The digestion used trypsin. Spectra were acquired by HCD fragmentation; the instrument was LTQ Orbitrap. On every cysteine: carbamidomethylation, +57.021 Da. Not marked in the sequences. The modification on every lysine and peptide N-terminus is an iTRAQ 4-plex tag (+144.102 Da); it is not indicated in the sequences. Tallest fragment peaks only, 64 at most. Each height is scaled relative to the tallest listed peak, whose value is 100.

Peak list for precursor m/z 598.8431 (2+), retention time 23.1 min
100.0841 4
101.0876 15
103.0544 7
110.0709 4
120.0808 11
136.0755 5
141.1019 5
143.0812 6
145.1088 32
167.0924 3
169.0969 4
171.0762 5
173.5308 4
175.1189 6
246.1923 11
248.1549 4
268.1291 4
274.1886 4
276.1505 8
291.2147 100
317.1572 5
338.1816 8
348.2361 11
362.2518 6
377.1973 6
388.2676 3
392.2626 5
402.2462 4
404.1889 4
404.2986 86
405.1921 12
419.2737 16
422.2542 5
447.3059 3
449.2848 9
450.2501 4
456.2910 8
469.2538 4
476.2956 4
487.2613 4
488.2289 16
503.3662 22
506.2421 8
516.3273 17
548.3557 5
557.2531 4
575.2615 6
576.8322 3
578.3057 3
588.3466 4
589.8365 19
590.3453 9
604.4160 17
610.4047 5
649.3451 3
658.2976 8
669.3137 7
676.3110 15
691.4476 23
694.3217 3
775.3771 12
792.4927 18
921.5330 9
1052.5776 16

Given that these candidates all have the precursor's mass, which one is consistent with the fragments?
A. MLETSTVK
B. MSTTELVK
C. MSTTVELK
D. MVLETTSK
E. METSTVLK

E, which is METSTVLK.

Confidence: secure
Fragment annotation: 291.21 y1, 404.30 y2, 503.37 y3, 604.42 y4, 691.45 y5, 792.49 y6, 921.53 y7, 276.15 b1, 405.19 b2, 506.24 b3, 694.32 b5, 274.19 y1-NH3, 488.23 b3-H2O, 575.26 b4-H2O, 676.31 b5-H2O, 775.38 b6-H2O, 248.15 a1, 377.20 a2, 589.84 precursor-H2O++, 145.11 whole tag